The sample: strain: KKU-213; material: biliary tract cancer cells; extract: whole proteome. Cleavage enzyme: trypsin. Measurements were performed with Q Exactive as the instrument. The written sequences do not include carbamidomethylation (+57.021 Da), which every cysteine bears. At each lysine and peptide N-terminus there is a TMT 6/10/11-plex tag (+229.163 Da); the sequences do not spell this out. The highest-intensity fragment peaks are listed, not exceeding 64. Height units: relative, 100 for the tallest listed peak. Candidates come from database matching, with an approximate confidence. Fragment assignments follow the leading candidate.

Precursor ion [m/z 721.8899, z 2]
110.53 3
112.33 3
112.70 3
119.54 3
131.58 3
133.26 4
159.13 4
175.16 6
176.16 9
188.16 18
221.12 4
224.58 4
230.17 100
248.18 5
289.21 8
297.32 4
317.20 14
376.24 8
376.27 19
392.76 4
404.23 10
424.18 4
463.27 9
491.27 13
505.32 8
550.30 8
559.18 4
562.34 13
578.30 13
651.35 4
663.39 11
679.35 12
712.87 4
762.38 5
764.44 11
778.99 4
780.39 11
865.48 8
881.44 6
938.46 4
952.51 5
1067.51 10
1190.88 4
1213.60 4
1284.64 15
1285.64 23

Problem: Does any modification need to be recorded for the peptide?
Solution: Modifications to report: none.

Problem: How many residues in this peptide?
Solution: 10 residues in total.

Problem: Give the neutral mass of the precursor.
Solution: Take the m/z, subtract 1.00728, multiply what remains by 2, and you get 1441.765 Da.

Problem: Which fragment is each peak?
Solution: 230.17 is whole tag; 289.21 is a1; 317.20 is b1; 376.24 is a2; 376.27 is y1; 404.23 is b2; 463.27 is a3; 491.27 is b3; 505.32 is y2; 550.30 is a4; 562.34 is y3; 578.30 is b4; 651.35 is a5; 663.39 is y4; 679.35 is b5; 762.38 is b6-H2O; 764.44 is y5; 780.39 is b6; 865.48 is y6; 881.44 is b7; 938.46 is b8; 952.51 is y7; 1067.51 is b9

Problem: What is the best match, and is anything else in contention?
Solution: SSSSTTTGEK
Probability: 99%
Competing matches: none in contention

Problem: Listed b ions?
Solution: b1, b2, b3, b4, b5, b6, b7, b8 and b9.

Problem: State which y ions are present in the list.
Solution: y1, y2, y3, y4, y5, y6 and y7.

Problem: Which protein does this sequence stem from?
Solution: AT-rich interactive domain-containing protein 1B (ARID1B, Q8NFD5), residues 1117 to 1126.